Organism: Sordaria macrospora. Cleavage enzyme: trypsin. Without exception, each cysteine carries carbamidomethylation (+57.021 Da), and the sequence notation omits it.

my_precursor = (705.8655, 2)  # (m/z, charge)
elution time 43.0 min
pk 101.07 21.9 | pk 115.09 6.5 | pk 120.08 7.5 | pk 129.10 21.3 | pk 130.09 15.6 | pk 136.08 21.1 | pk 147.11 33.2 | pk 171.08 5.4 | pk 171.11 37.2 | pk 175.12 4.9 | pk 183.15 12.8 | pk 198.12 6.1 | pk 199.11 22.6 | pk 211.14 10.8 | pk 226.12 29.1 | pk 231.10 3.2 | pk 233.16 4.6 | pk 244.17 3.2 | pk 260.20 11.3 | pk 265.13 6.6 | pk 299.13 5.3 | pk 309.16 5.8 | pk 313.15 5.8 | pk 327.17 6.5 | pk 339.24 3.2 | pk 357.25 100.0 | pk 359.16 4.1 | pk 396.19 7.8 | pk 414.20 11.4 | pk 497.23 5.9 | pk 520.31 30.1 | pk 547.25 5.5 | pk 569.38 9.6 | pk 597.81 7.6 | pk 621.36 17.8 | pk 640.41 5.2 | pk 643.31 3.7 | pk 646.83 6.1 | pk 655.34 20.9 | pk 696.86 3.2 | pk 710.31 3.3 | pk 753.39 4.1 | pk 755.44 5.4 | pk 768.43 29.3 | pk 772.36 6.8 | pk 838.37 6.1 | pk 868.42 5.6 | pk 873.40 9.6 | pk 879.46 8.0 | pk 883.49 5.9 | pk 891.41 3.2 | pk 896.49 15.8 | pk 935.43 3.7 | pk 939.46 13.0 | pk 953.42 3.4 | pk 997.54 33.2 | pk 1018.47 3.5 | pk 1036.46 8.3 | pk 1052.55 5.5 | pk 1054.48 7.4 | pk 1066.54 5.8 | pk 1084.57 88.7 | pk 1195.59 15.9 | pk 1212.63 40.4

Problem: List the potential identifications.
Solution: TPQSTQFTYPLK
Conf.: 0.99

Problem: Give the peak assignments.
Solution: 120.08 imm F; 129.10 y1-H2O; 130.09 y1-NH3; 136.08 imm Y; 147.11 y1; 171.11 a2; 183.15 int. PL-CO; 198.12 int. PQ-CO; 199.11 b2; 211.14 int. PL; 226.12 int. PQ; 260.20 y2; 309.16 b3-H2O; 313.15 int. PQS; 327.17 b3; 339.24 y3-H2O; 357.25 y3; 396.19 b4-H2O; 414.20 b4; 497.23 b5-H2O; 520.31 y4; 597.81 y10-H2O++; 621.36 y5; 643.31 b6; 646.83 y11-NH3++; 655.34 y11++; 696.86 p-H2O++; 768.43 y6; 772.36 b7-H2O; 873.40 b8-H2O; 879.46 y7-NH3; 896.49 y7; 997.54 y8; 1054.48 b9; 1084.57 y9; 1212.63 y10
Further peaks fit a co-eluting peptide: TEQLADLSAYGSR/2 at m/z 705.85, with 175.12 y1; 231.10 b2; 359.16 b3; 753.39 y7; 868.42 y8; 939.46 y9